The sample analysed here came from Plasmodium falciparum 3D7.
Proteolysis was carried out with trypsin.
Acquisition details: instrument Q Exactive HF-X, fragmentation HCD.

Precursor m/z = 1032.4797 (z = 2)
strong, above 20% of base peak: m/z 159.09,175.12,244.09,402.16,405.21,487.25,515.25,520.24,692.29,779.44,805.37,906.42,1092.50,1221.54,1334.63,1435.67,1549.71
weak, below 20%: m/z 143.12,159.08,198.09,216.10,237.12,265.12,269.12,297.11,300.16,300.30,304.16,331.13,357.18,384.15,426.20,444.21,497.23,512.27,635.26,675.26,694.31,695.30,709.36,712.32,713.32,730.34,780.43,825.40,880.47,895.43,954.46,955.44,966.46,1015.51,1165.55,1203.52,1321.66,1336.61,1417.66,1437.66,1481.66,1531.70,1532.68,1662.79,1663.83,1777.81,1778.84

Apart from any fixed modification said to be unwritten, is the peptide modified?
None to report.

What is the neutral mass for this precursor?
It comes to 2062.945 Da, via (m/z − 1.00728) × 2.

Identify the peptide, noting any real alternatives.
* ASQDLNTLEWTIGDDTER 99%

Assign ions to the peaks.
159.08  b2
159.09  imm(W)
175.12  y1
198.09  int. SQ-H2O
216.10  int. SQ
244.09  int. QD
269.12  b3-H2O
304.16  y2
331.13  int. SQD
357.18  int. QDL
384.15  b4-H2O
402.16  b4
405.21  y3
444.21  int. SQDL
487.25  a5
497.23  b5-H2O
515.25  b5
520.24  y4
635.26  y5
675.26  y6-NH3
692.29  y6
712.32  b7-H2O
713.32  b7-NH3
730.34  b7
805.37  y7
906.42  y8
954.46  b9-H2O
955.44  b9-NH3
1092.50  y9
1203.52  y10-H2O
1221.54  y10
1334.63  y11
1417.66  y12-H2O
1435.67  y12
1531.70  y13-H2O
1532.68  y13-NH3
1549.71  y13
1662.79  y14

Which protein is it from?
Glideosome-associated connector (PF3D7_1361800, A0A5K1K8J3), residues 2506 to 2523.